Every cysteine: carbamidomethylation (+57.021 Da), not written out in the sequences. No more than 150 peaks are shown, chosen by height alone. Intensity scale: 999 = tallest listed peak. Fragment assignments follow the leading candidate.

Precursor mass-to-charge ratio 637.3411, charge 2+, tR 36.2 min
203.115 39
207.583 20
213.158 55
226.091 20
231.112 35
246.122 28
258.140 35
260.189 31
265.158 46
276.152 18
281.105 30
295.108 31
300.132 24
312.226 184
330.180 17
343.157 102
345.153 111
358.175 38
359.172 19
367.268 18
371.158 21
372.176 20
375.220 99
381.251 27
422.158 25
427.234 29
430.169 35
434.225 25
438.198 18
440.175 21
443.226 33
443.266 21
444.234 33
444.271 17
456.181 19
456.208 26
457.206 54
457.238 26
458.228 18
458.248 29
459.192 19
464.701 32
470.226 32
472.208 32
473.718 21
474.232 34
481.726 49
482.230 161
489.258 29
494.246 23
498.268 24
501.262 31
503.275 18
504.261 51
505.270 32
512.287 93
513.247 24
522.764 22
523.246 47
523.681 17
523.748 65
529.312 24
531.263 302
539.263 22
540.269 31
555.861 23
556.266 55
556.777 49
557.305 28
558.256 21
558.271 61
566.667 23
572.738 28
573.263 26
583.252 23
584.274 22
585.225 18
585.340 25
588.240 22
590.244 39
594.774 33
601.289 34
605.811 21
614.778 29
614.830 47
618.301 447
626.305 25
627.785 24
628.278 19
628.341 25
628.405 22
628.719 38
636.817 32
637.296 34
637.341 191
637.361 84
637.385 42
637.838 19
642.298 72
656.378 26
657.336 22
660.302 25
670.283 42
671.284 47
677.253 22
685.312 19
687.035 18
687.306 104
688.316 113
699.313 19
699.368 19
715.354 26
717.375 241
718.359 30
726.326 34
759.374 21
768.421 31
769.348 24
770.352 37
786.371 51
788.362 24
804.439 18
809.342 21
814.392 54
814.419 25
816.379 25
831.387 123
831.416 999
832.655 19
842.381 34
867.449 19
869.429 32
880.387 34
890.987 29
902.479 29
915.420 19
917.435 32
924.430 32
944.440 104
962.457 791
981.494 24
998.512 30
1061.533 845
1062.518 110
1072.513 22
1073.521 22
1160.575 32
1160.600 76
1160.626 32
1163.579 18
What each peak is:
y2: 276.152
y3: 375.220
y4: 504.261
y5: 618.301
y6: 717.375
y7: 831.416
y8: 962.457
y8^2+: 481.726
y9: 1061.533
y9^2+: 531.263
y10: 1160.600
b2: 213.158
b3: 312.226
b4: 443.266
b5: 557.305
b6: 656.378
b9: 998.512
y2-H2O: 258.140
y5-NH3: 601.289
y6-H2O: 699.368
y7-NH3: 814.392
y8-H2O: 944.440
b9-NH3: 981.494
a5: 529.312
p-H2O^2+: 628.341
p^2+: 637.341
internal-VVM: 330.180
internal-VNE: 343.157
p^2+ isotope: 637.838
Suggested sequence: IVVMNVNEVEK - toss-up / LVVMNVNEVEK - toss-up
Observed mass: 1272.668 Da

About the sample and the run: The protease used was trypsin.